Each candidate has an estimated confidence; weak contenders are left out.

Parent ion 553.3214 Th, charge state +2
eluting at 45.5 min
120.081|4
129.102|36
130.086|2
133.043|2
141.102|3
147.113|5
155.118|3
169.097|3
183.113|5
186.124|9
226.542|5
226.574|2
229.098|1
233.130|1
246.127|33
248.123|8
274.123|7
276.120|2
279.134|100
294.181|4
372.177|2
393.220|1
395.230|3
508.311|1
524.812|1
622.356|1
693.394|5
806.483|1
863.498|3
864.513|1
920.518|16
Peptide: GKGGIANLTFK - firm
PTMs: none
Chemical formula: C50H84N14O14
Precursor mass error: -0.8 ppm
Matched intensity: 35%
Bond coverage: 10 of 10
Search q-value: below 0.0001
Source protein: Uncharacterized protein (Ferpe_1343, H9UD27)
Residues: 288-298
Taxon: Fervidobacterium pennivorans
Marked peaks: y1 (147.113) | y2 (294.181) | y3 (395.230) | y4 (508.311) | y5 (622.356) | y6 (693.394) | y7 (806.483) | y8 (863.498) | y9 (920.518) | y10(2+) (524.812) | b2 (186.124) | y1-18 (129.102) | y1-17 (130.086) | b2-17 (169.097) | imm F (120.081)

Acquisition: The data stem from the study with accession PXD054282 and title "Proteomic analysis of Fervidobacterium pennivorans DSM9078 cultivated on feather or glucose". organism=Fervidobacterium pennivorans DSM 9078. The sample: strain: DSM 9078; genome: CP003260. Protease: trypsin. Measurements were performed with Orbitrap Exploris 480 as the instrument.